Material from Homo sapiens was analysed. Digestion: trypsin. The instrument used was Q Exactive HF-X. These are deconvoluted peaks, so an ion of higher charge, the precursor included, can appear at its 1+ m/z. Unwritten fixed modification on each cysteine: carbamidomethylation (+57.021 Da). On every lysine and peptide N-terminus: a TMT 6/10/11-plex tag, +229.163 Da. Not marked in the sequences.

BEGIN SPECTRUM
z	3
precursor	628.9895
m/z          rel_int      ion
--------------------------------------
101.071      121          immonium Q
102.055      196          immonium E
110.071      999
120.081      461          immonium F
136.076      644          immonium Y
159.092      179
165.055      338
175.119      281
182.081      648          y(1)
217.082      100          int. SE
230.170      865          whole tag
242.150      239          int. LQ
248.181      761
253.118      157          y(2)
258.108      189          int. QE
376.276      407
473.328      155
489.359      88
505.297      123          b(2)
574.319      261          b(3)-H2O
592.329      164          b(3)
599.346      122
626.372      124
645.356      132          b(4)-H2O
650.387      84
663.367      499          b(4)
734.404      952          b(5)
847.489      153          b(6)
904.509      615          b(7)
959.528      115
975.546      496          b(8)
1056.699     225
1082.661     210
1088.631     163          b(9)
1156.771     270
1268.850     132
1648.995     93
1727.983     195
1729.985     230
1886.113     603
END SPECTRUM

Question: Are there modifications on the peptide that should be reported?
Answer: Negative.

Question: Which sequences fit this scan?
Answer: FQSAAIGALQEASEAY - almost certain

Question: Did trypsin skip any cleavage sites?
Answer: No missed cleavages.